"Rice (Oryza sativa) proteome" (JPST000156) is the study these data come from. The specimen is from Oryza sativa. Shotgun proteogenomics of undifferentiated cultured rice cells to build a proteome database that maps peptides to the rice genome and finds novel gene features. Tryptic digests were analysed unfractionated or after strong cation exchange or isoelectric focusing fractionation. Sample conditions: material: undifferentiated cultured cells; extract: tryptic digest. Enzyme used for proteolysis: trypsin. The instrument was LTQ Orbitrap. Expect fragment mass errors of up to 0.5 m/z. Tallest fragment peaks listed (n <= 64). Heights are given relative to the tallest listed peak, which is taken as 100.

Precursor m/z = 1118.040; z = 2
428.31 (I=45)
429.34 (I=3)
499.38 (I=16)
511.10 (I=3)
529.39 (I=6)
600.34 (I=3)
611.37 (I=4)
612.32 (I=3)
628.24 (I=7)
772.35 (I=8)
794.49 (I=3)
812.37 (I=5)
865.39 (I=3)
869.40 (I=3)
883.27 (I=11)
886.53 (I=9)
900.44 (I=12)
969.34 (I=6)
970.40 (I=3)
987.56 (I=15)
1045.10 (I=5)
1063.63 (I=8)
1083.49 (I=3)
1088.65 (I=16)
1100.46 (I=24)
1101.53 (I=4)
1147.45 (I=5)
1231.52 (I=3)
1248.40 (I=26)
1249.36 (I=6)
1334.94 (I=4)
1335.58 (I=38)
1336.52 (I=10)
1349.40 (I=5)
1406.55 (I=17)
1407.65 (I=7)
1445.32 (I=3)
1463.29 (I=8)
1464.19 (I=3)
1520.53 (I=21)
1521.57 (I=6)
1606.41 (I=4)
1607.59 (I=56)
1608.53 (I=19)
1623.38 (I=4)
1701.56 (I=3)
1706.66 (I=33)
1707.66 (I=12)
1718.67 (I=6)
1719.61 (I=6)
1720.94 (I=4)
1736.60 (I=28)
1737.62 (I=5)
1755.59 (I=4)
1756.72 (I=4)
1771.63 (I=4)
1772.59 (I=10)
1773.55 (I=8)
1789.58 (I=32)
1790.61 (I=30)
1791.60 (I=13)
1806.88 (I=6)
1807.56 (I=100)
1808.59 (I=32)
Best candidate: SDVNIVSNASC[Carbamidomethyl]TTNC[Carbamidomethyl]LAPLAK
Conf.: 0.99
Formula: C91H155N27O34S2
Measured neutral mass: 2234.065 Da
Explained peaks: 428.31 [y4] | 499.38 [y5] | 772.35 [y7] | 886.53 [y8] | 1088.65 [y10] | 1335.58 [y12] | 1406.55 [y13] | 1520.53 [y14] | 1607.59 [y15] | 1706.66 [y16] | 529.39 [b5] | 628.24 [b6] | 900.44 [b9] | 1147.45 [b11] | 1349.40 [b13] | 1736.60 [b16] | 1807.56 [b17] | 869.40 [y8-NH3] | 511.10 [b5-H2O] | 611.37 [b6-NH3] | 812.37 [b8-NH3] | 883.27 [b9-NH3] | 1718.67 [b16-H2O] | 1789.58 [b17-H2O] | 600.34 [a6] | 987.56 [y9 or b10] | 1248.40 [b12 or y11] | 429.34 [y4 iso1] | 1336.52 [y12 iso1] | 1407.65 [y13 iso1] | 1521.57 [y14 iso1] | 1608.53 [y15 iso1] | 1707.66 [y16 iso1] | 1737.62 [b16 iso1] | 1790.61 [b17-H2O iso1] | 1808.59 [b17 iso1]